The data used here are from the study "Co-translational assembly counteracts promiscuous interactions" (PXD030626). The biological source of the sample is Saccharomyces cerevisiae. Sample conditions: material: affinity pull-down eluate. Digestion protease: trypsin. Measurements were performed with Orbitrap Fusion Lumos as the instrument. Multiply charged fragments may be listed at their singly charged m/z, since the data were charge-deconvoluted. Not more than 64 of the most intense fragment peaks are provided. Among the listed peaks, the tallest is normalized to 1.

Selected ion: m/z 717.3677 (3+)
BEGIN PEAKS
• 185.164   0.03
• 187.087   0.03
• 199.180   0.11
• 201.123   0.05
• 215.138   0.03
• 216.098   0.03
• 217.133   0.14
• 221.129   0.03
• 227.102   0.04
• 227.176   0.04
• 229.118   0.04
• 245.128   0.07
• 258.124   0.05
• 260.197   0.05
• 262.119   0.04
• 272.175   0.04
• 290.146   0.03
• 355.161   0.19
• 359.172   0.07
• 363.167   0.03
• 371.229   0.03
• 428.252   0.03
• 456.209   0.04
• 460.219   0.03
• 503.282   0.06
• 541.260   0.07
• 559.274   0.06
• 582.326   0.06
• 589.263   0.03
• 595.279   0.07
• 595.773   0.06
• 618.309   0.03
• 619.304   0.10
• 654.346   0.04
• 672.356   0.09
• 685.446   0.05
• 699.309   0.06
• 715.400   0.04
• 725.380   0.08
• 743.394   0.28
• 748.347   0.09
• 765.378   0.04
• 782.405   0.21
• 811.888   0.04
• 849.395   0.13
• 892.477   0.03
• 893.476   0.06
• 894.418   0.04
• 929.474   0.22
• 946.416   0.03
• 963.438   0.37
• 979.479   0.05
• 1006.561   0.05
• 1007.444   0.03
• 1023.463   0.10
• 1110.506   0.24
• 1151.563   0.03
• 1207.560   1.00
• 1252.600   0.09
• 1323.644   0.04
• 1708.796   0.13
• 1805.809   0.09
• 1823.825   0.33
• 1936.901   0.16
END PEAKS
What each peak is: {"y4": 428.252, "y7 +PQE": 782.405, "y8 +F": 929.474, "b6": 582.326, "y7-NH3": 765.378}
Best match: IPGQSVPPPNSFFPQEPSPK, 60%
Measured neutral mass: 2149.081 Da